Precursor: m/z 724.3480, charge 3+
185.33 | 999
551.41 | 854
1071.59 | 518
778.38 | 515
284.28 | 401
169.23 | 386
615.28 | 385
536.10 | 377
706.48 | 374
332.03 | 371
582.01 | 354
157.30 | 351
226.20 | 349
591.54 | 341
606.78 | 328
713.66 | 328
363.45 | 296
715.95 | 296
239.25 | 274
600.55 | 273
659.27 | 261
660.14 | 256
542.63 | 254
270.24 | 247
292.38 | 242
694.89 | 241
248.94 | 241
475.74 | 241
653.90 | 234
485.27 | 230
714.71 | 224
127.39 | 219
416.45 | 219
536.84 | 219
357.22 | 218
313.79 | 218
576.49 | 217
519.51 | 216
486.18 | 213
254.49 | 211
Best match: LAVC[Carbamidomethyl]GNPATSQPVTSSNHSSR picked at isotope +1 - 0.85 or none of these - 0.15
Modified residues: carbamidomethylation on C4; Molecular formula: C87H144N30O33S; Bonds covered: 5 of 20; Source protein: E3 ubiquitin-protein ligase NEDD4 (Nedd4, P46935); Location: 362-382
What each peak is: a2 or y1-18 = 157.30, b2 = 185.33, b3 = 284.28, y15^3 = 519.51, y10^2 = 536.10, y17^3 = 576.49, y11^2 or y5 = 600.55, b6 = 615.28, y15^2 = 778.38, y10 = 1071.59

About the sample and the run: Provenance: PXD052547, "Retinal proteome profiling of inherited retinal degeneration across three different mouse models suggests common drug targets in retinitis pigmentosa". Taxonomy: Mus musculus. Experimental condition: material: retina; genotype: RhoP23H/WT heterozygous; health: retinitis pigmentosa model (autosomal dominant). The enzyme used for digestion was trypsin. The instrument was Orbitrap Fusion Lumos, and the fragmentation method was HCD. Fragment m/z values are accurate only to about 0.5.